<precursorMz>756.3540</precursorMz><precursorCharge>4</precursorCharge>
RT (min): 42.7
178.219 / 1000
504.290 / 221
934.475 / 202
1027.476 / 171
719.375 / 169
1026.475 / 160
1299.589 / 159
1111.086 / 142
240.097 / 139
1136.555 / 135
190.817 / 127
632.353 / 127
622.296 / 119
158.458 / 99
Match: GQQQQQQQQGAVGHGYYMAGGTSQK(+114.04)SR
Posterior probability: 0.60
Not ruled out: none
Ions assigned: {"504.290": "y3 +K(+114.04)SR", "632.353": "y4 +Q", "719.375": "y5 +S", "934.475": "y8 +GGT", "1136.555": "y10 +MA", "1299.589": "y11 +Y", "1026.475": "y19-NH3++"}

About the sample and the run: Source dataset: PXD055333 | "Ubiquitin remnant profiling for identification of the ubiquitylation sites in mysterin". This sample is of Homo sapiens origin. Experimental condition: strain: HEK293T; material: cells; extract: K-ε-GG ubiquitin remnant peptide enrichment. Digestion protease: trypsin. The peptide ions were fragmented by HCD; the mass spectrometer was Orbitrap Fusion Lumos.